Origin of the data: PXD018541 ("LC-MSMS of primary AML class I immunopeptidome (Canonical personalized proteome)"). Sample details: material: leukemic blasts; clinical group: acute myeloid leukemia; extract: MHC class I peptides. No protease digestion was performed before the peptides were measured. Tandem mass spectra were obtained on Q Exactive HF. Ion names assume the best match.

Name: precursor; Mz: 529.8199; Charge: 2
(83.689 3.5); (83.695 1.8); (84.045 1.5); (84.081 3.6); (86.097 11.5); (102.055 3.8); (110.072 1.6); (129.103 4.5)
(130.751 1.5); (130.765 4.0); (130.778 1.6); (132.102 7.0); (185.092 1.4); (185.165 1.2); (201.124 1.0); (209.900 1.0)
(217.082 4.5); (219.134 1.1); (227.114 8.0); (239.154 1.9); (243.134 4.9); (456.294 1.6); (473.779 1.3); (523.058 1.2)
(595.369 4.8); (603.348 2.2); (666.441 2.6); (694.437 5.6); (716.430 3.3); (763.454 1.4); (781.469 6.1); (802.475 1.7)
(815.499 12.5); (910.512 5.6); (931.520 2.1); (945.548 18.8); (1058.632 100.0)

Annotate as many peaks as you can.
  84.045 Imm-E-18
  86.097 Imm-L/I
  102.055 Imm-E
  132.102 y1
  227.114 b2-17
  243.134 y2-18
  456.294 b4
  595.369 b5-17
  603.348 y5
  694.437 b6-17
  716.430 y6
  781.469 b7-17
  815.499 y7
  910.512 b8-17
  1058.632 prec

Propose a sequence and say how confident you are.
#1 SRVIRVSEL: 99%

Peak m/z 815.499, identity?
The ion observed at m/z 815.499 is y7. It represents the last 7 residues (VIRVSEL), charge 1+.